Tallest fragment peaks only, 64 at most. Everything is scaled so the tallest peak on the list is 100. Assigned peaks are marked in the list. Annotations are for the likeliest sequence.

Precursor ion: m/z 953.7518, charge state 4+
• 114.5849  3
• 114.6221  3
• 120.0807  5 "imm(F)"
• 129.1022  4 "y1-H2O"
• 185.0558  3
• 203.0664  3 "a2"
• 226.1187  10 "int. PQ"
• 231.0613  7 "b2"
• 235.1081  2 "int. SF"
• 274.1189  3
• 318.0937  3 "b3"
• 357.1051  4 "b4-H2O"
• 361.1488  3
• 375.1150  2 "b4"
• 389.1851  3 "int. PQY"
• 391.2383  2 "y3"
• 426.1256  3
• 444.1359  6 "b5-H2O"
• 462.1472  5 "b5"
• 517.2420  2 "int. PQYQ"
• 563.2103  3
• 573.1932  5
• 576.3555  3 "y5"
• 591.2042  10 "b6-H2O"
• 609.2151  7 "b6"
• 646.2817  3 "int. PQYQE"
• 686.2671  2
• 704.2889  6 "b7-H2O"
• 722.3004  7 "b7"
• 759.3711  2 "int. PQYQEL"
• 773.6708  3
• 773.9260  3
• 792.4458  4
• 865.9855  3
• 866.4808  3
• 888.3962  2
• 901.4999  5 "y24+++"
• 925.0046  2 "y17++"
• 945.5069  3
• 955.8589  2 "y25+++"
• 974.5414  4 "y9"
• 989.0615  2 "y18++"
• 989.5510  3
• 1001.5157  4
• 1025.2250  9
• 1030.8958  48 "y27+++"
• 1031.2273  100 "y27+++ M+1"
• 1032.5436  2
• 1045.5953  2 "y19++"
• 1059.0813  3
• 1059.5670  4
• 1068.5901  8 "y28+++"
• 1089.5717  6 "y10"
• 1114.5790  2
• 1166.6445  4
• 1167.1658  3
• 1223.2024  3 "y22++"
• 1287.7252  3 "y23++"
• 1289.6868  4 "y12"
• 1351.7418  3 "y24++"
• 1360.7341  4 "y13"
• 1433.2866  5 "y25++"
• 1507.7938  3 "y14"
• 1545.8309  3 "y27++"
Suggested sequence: DDSGSFLPQYQELEIIKKNVFASIDQNGVGKLMK 0.99
Formula: C170H271N43O54S | Theoretical neutral mass: 3810.9502 Da | Mass error: +7.3 ppm | Intensity explained: 78% | Bonds covered: 20 of 33 | Protein match: Pyruvate, phosphate dikinase (Amuc_1974, B2UNS1) | Location: 820-853 | Organism: Akkermansia muciniphila | Observed mass: 3810.978 Da | Order taken from the database: P8-Q9, L13-I15, K18-V20, S23-I24, Q26-V29, G30-K31, L32-K34

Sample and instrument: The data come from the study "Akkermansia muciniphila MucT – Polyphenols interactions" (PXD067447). The biological source of the sample is Akkermansia muciniphila ATCC BAA-835. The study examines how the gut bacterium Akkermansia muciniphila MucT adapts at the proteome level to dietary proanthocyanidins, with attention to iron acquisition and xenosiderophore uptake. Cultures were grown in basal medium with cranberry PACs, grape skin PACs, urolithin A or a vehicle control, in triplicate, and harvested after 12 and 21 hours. The protein sample was treated with trypsin for digestion. Fragment spectra were generated by HCD and measured on Orbitrap Exploris 480.